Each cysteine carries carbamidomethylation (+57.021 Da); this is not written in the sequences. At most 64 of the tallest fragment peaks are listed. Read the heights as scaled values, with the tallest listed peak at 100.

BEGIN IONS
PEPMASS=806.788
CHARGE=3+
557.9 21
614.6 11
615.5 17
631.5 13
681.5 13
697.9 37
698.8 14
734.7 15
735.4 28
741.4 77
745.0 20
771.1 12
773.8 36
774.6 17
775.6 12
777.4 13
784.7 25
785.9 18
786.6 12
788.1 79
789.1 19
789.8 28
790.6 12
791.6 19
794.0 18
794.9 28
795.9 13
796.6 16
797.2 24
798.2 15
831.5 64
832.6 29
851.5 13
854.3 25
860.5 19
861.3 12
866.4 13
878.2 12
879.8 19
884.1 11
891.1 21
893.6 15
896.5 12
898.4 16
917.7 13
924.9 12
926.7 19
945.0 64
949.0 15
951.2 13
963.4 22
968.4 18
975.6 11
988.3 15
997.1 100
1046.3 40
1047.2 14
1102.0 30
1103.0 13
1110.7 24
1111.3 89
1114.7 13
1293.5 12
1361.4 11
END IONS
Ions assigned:
m/z 631.5: y5+
m/z 831.5: y7+
m/z 1114.7: y10+
m/z 615.5: y11++
m/z 860.5: y15++
m/z 924.9: y16++
m/z 968.4: y17++
m/z 1046.3: y19++
m/z 697.9: y19+++
m/z 1110.7: y20++
m/z 773.8: y21+++
m/z 975.6: b9+
m/z 681.5: b13++ or b7-H2O+
m/z 832.6: y7+ M+1
Likeliest peptide: VVEVGSKIYVDDGLISLQVKEK
Reliability: very strong
Other contenders: none
Elemental formula: C109H184N26O35
Calculated mass: 2417.3417 Da
From protein: Pyruvate kinase PKM (Pkm, P52480)
Location: 167-188
Neutral mass: 2417.342 Da

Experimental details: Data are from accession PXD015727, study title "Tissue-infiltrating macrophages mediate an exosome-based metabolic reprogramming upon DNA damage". The sample was taken from Mus musculus. Sample details: run type: fraction series; material: bone marrow-derived macrophage conditioned medium; medium: serum-free medium; time: 24 hours culture; extract: SDS-PAGE gel slices, in-gel trypsin digest. Protease for the digest: trypsin. MS used: LTQ Orbitrap. Low-resolution MS/MS; allow 0.5 m/z on fragment masses.